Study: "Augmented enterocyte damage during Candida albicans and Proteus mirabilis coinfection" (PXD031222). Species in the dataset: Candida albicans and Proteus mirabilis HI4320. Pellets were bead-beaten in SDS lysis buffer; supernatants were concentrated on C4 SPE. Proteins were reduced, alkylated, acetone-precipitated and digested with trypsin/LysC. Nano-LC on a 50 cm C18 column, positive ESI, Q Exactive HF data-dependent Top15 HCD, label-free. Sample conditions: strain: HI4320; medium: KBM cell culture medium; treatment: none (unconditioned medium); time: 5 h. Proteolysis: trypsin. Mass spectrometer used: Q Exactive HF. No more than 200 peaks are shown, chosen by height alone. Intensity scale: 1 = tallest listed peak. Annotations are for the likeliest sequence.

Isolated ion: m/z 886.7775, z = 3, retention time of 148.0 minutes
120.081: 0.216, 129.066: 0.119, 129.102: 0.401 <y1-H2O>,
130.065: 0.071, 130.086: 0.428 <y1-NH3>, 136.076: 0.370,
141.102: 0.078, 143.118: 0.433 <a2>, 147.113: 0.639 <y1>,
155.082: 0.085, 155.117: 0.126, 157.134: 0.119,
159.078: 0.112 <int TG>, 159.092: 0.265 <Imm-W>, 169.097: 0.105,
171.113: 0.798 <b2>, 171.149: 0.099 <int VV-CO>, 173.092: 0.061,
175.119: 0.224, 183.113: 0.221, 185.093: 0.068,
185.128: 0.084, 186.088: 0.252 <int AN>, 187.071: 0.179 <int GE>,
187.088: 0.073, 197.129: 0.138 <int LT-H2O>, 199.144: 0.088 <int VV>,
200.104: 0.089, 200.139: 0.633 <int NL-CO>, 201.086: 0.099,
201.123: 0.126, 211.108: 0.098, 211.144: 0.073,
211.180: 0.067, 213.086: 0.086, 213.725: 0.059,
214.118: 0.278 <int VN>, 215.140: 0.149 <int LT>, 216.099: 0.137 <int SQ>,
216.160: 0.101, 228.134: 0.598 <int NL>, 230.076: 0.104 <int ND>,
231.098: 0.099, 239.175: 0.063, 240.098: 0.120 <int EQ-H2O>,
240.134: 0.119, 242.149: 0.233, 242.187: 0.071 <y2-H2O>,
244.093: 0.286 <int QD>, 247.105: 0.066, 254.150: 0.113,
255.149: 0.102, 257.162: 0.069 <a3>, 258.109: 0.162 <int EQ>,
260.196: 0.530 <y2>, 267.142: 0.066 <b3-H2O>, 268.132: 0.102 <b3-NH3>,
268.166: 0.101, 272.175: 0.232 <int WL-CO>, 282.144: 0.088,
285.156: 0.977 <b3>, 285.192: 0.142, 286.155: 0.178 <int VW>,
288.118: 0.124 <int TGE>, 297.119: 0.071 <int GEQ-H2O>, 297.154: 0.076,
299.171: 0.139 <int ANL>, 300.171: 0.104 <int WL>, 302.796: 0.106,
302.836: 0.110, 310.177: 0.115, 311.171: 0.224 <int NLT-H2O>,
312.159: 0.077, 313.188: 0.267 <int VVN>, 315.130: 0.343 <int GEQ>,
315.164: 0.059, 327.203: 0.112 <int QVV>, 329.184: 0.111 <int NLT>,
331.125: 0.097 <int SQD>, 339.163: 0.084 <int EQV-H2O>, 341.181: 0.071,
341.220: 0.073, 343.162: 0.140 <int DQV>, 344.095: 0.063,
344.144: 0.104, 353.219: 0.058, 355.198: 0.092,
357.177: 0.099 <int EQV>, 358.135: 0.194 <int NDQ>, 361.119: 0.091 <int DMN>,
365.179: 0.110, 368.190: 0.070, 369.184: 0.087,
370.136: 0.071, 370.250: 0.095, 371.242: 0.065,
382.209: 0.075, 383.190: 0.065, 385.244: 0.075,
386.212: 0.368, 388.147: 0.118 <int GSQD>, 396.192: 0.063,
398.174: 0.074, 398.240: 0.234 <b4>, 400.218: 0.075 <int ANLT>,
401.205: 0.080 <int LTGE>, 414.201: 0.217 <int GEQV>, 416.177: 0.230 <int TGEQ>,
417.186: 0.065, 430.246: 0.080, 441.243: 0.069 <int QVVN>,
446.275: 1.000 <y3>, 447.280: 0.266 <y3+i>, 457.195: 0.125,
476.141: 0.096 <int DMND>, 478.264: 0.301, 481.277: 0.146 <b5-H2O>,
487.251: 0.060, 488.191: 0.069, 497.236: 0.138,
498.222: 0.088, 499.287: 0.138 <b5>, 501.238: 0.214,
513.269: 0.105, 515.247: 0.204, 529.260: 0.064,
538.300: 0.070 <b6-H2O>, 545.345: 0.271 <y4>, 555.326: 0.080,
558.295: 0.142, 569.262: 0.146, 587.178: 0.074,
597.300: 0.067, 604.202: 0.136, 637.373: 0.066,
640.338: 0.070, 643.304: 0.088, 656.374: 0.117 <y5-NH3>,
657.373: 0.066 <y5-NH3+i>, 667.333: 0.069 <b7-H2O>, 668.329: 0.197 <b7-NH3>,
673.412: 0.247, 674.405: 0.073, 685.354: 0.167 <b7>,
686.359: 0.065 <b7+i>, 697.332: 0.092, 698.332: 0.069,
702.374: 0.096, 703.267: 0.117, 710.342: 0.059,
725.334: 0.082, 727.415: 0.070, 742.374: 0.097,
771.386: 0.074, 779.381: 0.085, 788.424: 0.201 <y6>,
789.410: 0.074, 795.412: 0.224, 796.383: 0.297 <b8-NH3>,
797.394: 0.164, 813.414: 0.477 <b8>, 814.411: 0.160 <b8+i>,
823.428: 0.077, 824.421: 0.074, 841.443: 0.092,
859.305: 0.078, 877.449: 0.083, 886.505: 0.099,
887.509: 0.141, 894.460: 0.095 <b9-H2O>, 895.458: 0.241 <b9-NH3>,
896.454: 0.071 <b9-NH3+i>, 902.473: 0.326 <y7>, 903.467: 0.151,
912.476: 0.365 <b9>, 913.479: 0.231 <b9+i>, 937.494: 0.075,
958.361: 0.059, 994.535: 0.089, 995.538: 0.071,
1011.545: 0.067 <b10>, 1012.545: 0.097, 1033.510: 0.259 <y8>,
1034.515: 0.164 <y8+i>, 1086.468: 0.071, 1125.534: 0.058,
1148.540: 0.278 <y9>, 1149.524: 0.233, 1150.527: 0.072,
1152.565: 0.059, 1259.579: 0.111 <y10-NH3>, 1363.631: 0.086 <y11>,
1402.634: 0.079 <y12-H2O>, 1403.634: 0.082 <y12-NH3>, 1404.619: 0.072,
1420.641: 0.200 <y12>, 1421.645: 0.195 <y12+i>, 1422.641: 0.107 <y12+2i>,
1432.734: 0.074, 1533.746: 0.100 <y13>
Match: VANLTGEQVVNIGSQDMNDQVWLK (99%)
Chemical formula: C114H184N32O39S | Monoisotopic mass: 2657.3119 Da | Order not shown by the fragments: V1-A2, G6-E7, S14-Q15, D19-Q20